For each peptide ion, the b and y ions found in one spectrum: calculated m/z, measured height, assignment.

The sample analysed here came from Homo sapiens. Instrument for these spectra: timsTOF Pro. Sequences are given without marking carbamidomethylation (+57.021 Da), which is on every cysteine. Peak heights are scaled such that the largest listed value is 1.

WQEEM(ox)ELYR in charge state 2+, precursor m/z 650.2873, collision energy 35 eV
315.145 / 1.000 b2,
338.182 / 0.738 y2,
444.188 / 0.580 b3,
451.266 / 0.325 y3,
580.309 / 0.778 y4,
727.344 / 0.865 y5,
849.308 / 0.341 b6,
856.387 / 0.532 y6,
985.430 / 0.667 y7,
1113.488 / 0.294 y8

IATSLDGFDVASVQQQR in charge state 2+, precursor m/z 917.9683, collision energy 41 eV
286.176 / 0.182 b3,
303.178 / 0.177 y2,
373.208 / 0.286 b4,
431.236 / 0.255 y3,
486.292 / 0.142 b5,
559.295 / 0.359 y4,
601.319 / 0.560 b6,
658.341 / 0.131 b7,
658.363 / 0.418 y5,
745.395 / 0.721 y6,
805.409 / 0.115 b8,
816.432 / 1.000 y7,
915.501 / 0.409 y8,
920.436 / 0.175 b9,
1019.504 / 0.104 b10,
1030.528 / 0.670 y9,
1090.542 / 0.153 b11,
1177.573 / 0.279 b12,
1177.596 / 0.120 y10,
1234.617 / 0.449 y11,
1276.642 / 0.108 b13,
1349.644 / 0.359 y12,
1404.701 / 0.091 b14,
1462.729 / 0.120 y13,
1660.818 / 0.108 b16

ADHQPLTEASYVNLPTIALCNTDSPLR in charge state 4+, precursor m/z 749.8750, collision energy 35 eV
385.256 / 0.548 y3,
452.189 / 0.696 b4,
472.288 / 0.609 y4,
482.230 / 0.965 b9++,
587.315 / 0.887 y5,
630.324 / 0.635 y11++,
662.326 / 0.922 b6,
688.362 / 0.713 y6,
763.373 / 0.461 b7,
770.376 / 0.748 b14++,
785.917 / 0.600 y14++,
802.405 / 0.226 y7,
892.416 / 0.522 b8,
961.486 / 0.713 b18++,
962.436 / 0.722 y8,
963.453 / 0.443 b9,
1018.028 / 1.000 b19++,
1050.485 / 0.644 b10,
1075.520 / 0.565 y9,
1146.557 / 0.583 y10,
1426.660 / 0.435 b13

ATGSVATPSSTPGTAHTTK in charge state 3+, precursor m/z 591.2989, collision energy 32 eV
416.214 / 0.506 b5,
486.267 / 0.260 y4,
487.251 / 0.797 b6,
592.799 / 0.665 y12++,
658.352 / 0.513 y6,
715.373 / 1.000 y7,
812.426 / 0.234 y8,
913.474 / 0.513 y9,
1000.506 / 0.626 y10,
1087.538 / 0.228 y11,
1184.591 / 0.443 y12

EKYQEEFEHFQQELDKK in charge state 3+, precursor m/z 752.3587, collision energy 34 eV
258.145 / 0.551 b2,
421.208 / 0.886 b3,
503.319 / 0.646 y4,
518.277 / 0.809 y8++,
542.235 / 0.521 b8++,
586.807 / 0.275 y9++,
678.309 / 0.371 b5,
684.299 / 0.563 b10++,
724.862 / 0.712 y11++,
760.420 / 0.809 y6,
789.383 / 0.521 y12++,
807.352 / 0.401 b6,
853.905 / 0.617 y13++,
917.934 / 0.814 y14++,
990.934 / 0.377 b15++,
999.466 / 0.695 y15++,
1035.547 / 0.401 y8,
1054.982 / 0.419 b16++,
1063.513 / 1.000 y16++,
1083.463 / 0.084 b8,
1301.648 / 0.317 y10

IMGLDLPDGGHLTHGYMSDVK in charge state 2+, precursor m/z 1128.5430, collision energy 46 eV
302.153 / 0.323 b3,
448.240 / 0.518 y4,
643.348 / 0.134 b6,
799.365 / 1.000 y7,
855.428 / 0.250 b8,
1037.472 / 0.396 y9,
1613.738 / 0.488 y15

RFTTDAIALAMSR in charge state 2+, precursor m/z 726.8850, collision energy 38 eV
464.229 / 0.680 y4,
621.299 / 0.557 b5,
692.336 / 0.917 b6,
761.434 / 0.845 y7,
805.420 / 0.113 b7,
832.471 / 0.598 y8,
876.457 / 1.000 b8,
947.498 / 0.103 y9,
1048.546 / 0.660 y10,
1060.579 / 0.814 b10,
1149.593 / 0.392 y11,
1278.651 / 0.639 b12

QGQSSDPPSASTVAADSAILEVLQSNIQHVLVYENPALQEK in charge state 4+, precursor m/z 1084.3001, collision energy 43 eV
603.237 / 1.000 b6,
700.290 / 0.764 b7,
799.431 / 0.317 y7,
1055.550 / 0.634 y18++,
1091.537 / 0.708 y9,
1226.148 / 0.561 y21++,
1242.560 / 0.390 b13,
1282.690 / 0.740 y22++,
1339.232 / 0.715 y23++,
1374.750 / 0.634 y24++

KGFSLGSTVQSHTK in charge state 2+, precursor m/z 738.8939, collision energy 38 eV
385.219 / 0.729 y3,
472.251 / 0.738 y4,
533.308 / 0.626 b5,
590.330 / 0.486 b6,
600.310 / 0.533 y5,
677.362 / 1.000 b7,
778.409 / 0.794 b8,
877.478 / 0.514 b9,
887.458 / 0.962 y8,
944.480 / 0.336 y9,
1005.536 / 0.551 b10,
1057.564 / 0.580 y10,
1092.568 / 0.701 b11,
1144.596 / 0.720 y11,
1229.627 / 0.570 b12,
1291.664 / 0.178 y12

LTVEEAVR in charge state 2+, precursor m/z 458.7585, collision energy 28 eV
345.224 / 0.181 y3,
474.267 / 0.366 y4,
603.310 / 0.747 y5,
702.378 / 1.000 y6,
803.426 / 0.122 y7

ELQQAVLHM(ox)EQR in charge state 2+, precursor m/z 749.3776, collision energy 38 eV
303.178 / 0.471 y2,
432.220 / 0.542 y3,
499.251 / 0.431 b4,
570.288 / 0.726 b5,
579.255 / 0.601 y4,
669.357 / 0.320 b6,
716.314 / 0.523 y5,
782.441 / 0.392 b7,
829.398 / 1.000 y6,
928.467 / 0.301 y7,
999.504 / 0.405 y8,
1066.535 / 0.314 b9,
1127.563 / 0.588 y9

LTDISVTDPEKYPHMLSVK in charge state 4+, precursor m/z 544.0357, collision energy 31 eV
330.166 / 0.349 b3,
333.213 / 0.133 y3,
406.228 / 0.595 y7++,
446.297 / 0.615 y4,
487.760 / 0.528 y8++,
530.282 / 0.472 b5,
551.807 / 0.672 y9++,
577.338 / 0.431 y5,
600.311 / 0.600 b11++,
616.329 / 0.369 y10++,
664.855 / 1.000 y11++,
714.397 / 0.415 y6,
722.369 / 0.400 y12++,
811.449 / 0.625 y7,
822.427 / 0.549 y14++,
942.478 / 0.159 b9,
974.513 / 0.400 y8,
979.998 / 0.369 y17++,
1102.608 / 0.539 y9,
1231.650 / 0.267 y10